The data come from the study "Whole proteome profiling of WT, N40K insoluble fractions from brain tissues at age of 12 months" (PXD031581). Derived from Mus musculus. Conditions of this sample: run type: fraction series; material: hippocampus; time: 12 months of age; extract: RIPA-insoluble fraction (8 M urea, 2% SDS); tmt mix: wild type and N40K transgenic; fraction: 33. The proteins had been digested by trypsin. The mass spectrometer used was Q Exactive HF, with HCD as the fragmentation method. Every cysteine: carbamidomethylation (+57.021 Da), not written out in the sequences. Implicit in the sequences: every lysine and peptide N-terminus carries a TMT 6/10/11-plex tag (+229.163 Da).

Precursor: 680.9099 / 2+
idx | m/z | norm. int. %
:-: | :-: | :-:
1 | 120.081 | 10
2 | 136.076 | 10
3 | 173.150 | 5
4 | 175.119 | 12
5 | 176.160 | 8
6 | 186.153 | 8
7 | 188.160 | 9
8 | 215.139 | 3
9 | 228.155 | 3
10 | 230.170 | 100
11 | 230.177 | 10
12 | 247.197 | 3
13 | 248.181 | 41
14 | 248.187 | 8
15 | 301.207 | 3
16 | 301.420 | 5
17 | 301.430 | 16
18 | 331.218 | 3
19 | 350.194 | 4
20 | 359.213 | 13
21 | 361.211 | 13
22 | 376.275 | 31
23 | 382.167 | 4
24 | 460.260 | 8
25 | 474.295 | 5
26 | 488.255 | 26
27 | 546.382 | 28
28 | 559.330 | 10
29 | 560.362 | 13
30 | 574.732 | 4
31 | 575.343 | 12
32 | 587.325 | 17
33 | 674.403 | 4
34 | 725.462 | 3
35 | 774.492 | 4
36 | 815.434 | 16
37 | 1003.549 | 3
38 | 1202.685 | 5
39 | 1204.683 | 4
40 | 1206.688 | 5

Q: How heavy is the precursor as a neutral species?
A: The value is 1359.805 Da, the product of (m/z − 1.00728) and 2.

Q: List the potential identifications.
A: EEVIDGLK
How sure: 0.95

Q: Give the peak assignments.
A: whole tag at 230.170 | a1 at 331.218 | b1 at 359.213 | y1 at 376.275 | a2 at 460.260 | b2 at 488.255 | y3 at 546.382 | a3 at 559.330 | b3 at 587.325 | y5 at 774.492 | b5 at 815.434

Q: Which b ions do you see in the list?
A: b1, b2, b3 and b5.